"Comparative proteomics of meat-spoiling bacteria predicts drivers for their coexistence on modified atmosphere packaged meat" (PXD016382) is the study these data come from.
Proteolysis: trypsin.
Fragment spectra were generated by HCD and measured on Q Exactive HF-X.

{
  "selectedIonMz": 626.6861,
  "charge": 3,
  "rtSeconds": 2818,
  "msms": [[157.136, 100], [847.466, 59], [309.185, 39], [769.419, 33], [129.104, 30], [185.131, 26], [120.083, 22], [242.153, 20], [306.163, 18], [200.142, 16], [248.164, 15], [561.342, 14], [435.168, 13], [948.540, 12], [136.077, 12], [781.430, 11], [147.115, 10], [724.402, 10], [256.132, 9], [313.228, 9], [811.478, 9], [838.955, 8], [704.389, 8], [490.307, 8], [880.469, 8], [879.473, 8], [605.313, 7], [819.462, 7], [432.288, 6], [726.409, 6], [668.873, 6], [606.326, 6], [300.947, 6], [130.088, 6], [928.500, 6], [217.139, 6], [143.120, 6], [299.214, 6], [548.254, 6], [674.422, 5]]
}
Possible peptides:
1) AIGVSNFQIHHLEALTK, 0.99
Modifications: none
Monoisotopic mass: 1877.0159 Da
Precursor mass error: +10.9 ppm
Matched intensity: 59%
Bond coverage: 9 of 16
Protein's organism: Leuconostoc gasicomitatum
Neutral mass: 1877.036 Da
Ions assigned:
- 120.08: Imm-F
- 129.10: y(1)-H2O
- 130.09: y(1)-NH3
- 147.12: y(1)
- 157.14: a(2)
- 185.13: b(2)
- 242.15: b(3)
- 248.16: y(2)
- 432.29: y(4)
- 674.42: y(6)
- 769.42: y(13)++
- 811.48: y(7)
- 838.96: y(15)-NH3++
- 847.47: y(15)++
- 948.54: y(8)